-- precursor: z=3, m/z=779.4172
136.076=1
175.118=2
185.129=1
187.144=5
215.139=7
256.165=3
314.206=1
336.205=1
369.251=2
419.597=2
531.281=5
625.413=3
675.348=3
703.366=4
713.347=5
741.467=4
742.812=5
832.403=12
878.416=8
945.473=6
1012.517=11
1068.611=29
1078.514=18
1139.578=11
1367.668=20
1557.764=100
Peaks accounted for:
a2 187.144
b2 215.139
b3 314.206
y5 531.281
y13-H2O++ 675.348
y7 703.366
y8 832.403
y9 945.473
b11 1068.611
y11 1139.578
y13 1367.668
Putative IDs:
1. TLVPTGTSVLVEGHLEATPEGTK (good, 90%)
Elemental formula: C102H170N26O36; Precursor mass error: +1.1 ppm; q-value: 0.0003; Precursor neutral mass: 2335.230 Da; Order not shown by the fragments: T1-L2, P4-L10, G13-H14, A17-T18, P19-K23

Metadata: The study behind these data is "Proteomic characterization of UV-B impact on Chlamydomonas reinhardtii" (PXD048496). Sample source (organism): Chlamydomonas reinhardtii. The sample: material: cells, membrane-enriched pellet; treatment: UV-B; time: 16 h; medium: High Salt Medium. The proteins had been digested by trypsin. For these measurements the instrument was Q Exactive HF.